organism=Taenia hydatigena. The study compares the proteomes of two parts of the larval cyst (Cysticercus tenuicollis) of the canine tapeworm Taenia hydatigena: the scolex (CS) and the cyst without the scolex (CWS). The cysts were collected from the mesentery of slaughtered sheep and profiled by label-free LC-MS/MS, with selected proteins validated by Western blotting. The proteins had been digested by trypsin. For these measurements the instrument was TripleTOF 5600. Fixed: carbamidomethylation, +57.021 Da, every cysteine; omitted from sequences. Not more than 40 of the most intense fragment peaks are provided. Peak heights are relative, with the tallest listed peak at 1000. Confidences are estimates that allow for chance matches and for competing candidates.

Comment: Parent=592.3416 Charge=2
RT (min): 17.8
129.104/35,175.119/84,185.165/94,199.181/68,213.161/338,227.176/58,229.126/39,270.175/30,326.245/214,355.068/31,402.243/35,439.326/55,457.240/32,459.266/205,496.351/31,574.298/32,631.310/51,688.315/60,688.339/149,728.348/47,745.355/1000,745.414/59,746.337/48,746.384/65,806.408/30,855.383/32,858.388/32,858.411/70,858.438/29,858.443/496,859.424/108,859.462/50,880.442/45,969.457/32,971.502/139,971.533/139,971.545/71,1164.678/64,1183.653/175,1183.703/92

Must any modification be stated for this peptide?
No modifications to list.

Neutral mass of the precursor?
Using (m/z − 1.00728) × 2, the mass is 1182.669 Da.

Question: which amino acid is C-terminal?
Arginine, R.

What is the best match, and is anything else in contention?
VLIIGGGDGGVAR - confident, 99%

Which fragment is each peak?
175.119 y1; 185.165 a2; 199.181 LI-CO internal; 213.161 b2; 227.176 LI internal; 229.126 y2-NH3; 326.245 b3; 402.243 y4; 439.326 b4; 459.266 y5; 496.351 b5; 574.298 y6; 631.310 y7; 688.339 y8; 745.355 y9; 858.443 y10; 971.533 y11

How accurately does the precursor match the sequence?
The calculated m/z is 592.3433, so the error is -2.9 ppm.

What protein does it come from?
Spermidine synthase (TcWFU_008065, A0ABR4QE66, Taenia crassiceps), residues 81 to 93.

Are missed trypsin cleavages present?
Zero missed sites.

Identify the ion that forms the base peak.
That's y9 at m/z 745.355, in other words the last 9 residues (GGGDGGVAR), charge 1+.